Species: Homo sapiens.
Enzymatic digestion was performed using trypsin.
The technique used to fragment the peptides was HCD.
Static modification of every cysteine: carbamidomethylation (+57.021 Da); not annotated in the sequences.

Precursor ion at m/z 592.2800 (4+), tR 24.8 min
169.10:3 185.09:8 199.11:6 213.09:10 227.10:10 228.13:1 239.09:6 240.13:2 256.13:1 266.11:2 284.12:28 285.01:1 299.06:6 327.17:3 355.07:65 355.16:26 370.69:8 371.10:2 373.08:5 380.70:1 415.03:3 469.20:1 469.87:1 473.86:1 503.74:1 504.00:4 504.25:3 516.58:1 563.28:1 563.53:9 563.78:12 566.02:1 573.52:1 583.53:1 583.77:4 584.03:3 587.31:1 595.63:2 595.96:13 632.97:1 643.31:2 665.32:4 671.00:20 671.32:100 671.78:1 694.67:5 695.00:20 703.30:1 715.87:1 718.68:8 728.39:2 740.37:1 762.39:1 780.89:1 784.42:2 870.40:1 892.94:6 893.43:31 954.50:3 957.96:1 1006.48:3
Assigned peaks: 380.70 is y7^2, 587.31 is y10^2, 715.87 is y12^2, 893.43 is y15^2, 595.96 is y15^3, 957.96 is y16^2, 1006.48 is y17^2, 671.32 is y17^3, 695.00 is y18^3, 718.68 is y19^3, 563.53 is y20^4, 213.09 is b2, 284.12 is b3, 355.16 is b4, 643.31 is y11-NH3^2, 266.11 is b3-H2O, 185.09 is a2, 256.13 is a3, 327.17 is a4, 169.10 is internal-PA, 199.11 is internal-PE-CO, 227.10 is internal-PE, 240.13 is internal-PAA, 563.28 is internal-PAAPEP, 563.78 is y20^4+i
ID: DPAAPEPEEQEERKPSATQQ[+0.9840]K [0.50] / DPAAPEPEEQEERKPSATQ[+0.9840]QK [0.35]
The fragments leave the site open.